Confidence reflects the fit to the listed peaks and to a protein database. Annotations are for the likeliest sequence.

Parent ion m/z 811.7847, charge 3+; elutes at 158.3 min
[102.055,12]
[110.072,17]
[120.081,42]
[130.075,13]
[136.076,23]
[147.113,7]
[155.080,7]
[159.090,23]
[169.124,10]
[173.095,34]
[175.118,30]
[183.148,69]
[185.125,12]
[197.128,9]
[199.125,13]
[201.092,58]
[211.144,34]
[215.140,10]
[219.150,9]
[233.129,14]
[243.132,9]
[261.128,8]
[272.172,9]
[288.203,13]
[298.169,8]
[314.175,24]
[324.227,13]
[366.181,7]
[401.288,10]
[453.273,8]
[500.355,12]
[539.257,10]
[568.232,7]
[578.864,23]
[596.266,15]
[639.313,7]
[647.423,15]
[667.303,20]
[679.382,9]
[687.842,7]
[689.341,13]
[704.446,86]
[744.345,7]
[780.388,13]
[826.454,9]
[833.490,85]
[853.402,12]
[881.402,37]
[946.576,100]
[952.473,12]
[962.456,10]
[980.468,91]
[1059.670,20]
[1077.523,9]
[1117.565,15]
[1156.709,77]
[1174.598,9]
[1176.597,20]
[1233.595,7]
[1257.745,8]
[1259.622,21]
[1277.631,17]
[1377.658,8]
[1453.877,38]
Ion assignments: 175.12 is y1+, 288.20 is y2+, 401.29 is y3+, 500.36 is y4+, 647.42 is y5+, 704.45 is y6+, 833.49 is y7+, 946.58 is y8+, 1059.67 is y9+, 1156.71 is y10+, 578.86 is y10++, 1257.75 is y11+, 1453.88 is y13+, 314.18 is b3+, 744.35 is b7+, 881.40 is b8+, 980.47 is b9+, 1077.52 is b10+, 539.26 is b10++, 1176.60 is b11+, 1277.63 is b12+, 639.31 is b12++, 687.84 is b13++, 962.46 is b9-H2O+, 1259.62 is b12-H2O+, 173.10 is a2+, 853.40 is a8+, 952.47 is a9+, 183.15 is internal PI-CO, 197.13 is internal VP, 211.14 is internal PI, 215.14 is internal EL-CO, 243.13 is internal EL, 324.23 is internal PIL, 453.27 is internal PILE, 102.06 is imm. E, 110.07 is imm. H, 120.08 is imm. F
Candidates, best first:
1) AELATEEHVPVTPILEGFVILR (confidence 99%)
Bond coverage: 16 of 21; Observed mass: 2432.332 Da; Residues whose order the peaks leave open: A1-L3, A4-E7

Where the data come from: Biological source: Gallus gallus. The study asks how chicken astrovirus infection, linked to white chick syndrome, changes the spleen proteome. Twenty-one-day-old specific-pathogen-free White Leghorn chickens were orally infected with the virus or given PBS, and spleens taken 4 days later were compared by label-free quantitative proteomics and integrated with earlier RNA-seq data. Experimental condition: strain: specific-pathogen-free White Leghorn; material: spleen; time: 4 days post-infection. The proteins underwent trypsin digestion. The data come from Q Exactive.